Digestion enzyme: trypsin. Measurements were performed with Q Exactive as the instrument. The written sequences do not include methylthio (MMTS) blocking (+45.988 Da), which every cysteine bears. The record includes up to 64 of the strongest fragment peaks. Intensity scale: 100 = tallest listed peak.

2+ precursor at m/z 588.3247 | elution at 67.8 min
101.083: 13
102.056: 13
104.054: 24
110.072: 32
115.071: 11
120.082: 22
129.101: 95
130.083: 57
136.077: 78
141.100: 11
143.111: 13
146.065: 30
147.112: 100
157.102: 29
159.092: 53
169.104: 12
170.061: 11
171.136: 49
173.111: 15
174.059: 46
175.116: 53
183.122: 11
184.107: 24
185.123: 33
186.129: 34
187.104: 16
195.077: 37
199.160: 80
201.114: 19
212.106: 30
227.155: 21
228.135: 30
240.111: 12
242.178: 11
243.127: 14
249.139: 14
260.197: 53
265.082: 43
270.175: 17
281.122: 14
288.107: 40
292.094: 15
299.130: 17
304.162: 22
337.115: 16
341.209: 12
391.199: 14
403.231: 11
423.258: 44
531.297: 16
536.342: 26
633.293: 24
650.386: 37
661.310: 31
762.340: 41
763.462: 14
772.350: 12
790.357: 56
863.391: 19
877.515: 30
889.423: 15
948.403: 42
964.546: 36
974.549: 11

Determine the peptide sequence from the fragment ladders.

The precursor's neutral mass is 1174.635 Da, given m/z 588.3247 and charge 2+.

y ions, from the C-terminus, starting at water plus a proton (19.018):
y1 147.112: +128.094 = K
y2 260.197: +113.085 = L/I
y3 423.258: +163.061 = Y
y4 536.342: +113.084 = L/I
y5 650.386: +114.044 = N
y6 763.462: +113.076 = L/I
y7 877.515: +114.053 = N
y8 964.546: +87.031 = S
From the last y ion to the intact peptide (MH+): 211.10 = a gap that may be N + P (this step gives no order)

Starting from a proton (1.007), the b series reads from the N-terminus:
b2 212.106: +211.099 = a gap that may be N + P (this step gives no order)
b3 299.130: +87.024 = S

These singly charged ions give only part of the sequence: <gap 211.099>SNLNLYLK. I and L are not distinguished.

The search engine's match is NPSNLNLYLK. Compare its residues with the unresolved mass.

211.099 = NP (calculated 211.096)
Calculated mass 1174.635 Da; observed 1174.635 Da.

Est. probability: 99%
Peak assignments: 129.101 y1-H2O, 136.077 imm(Y), 147.112 y1, 184.107 a2, 195.077 b2-NH3, 212.106 b2, 260.197 y2, 281.122 b3-H2O, 299.130 b3, 391.199 internal NLY, 423.258 y3, 531.297 y9^2, 536.342 y4, 650.386 y5, 763.462 y6, 877.515 y7, 964.546 y8